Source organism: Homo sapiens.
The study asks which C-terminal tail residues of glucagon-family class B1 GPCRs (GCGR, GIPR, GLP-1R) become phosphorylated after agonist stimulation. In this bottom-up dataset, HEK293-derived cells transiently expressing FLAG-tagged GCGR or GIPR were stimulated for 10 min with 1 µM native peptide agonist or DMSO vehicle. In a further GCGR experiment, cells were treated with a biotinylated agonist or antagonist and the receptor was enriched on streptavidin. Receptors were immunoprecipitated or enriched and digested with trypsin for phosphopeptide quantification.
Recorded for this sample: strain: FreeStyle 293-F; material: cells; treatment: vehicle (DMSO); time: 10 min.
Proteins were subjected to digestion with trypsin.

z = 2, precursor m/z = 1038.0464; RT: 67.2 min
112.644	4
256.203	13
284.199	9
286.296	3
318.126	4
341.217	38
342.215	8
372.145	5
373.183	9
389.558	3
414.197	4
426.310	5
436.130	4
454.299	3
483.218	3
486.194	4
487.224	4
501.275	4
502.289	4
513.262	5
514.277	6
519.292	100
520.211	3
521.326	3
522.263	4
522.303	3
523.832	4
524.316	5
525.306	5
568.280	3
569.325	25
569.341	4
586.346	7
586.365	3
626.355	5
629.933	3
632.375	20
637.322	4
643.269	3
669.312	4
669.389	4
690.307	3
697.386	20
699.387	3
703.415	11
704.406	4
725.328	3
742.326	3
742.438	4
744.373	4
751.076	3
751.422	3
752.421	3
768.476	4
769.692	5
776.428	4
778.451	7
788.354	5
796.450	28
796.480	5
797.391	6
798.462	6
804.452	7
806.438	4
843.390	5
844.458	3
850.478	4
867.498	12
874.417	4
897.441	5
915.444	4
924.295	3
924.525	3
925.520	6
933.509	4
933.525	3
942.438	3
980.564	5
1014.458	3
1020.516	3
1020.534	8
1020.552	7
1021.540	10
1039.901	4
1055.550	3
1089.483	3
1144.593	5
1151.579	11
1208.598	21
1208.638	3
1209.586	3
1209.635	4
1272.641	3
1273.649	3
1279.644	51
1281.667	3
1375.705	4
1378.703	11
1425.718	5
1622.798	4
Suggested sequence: [+57.0215]-IIGLDQVAGMSETALPGAFK
Certainty: fair
Close rivals: none found
Neutral mass: 2074.078 Da
Matched peaks: 519.292 (y5), 632.375 (y6), 703.415 (y7), 804.452 (y8), 933.509 (y9), 1020.534 (y10), 1151.579 (y11), 1208.598 (y12), 1279.644 (y13), 1378.703 (y14), 284.199 (b2), 341.217 (b3), 454.299 (b4), 569.325 (b5), 697.386 (b6), 796.450 (b7), 867.498 (b8), 924.525 (b9), 1055.550 (b10), 778.451 (b7-H2O), 850.478 (b8-NH3), 1425.718 (b14-H2O), 256.203 (a2), 426.310 (a4), 669.389 (a6), 318.126 (SET internal), 373.183 (PGAF internal), 414.197 (GLDQ internal), 1021.540 (y10 iso1)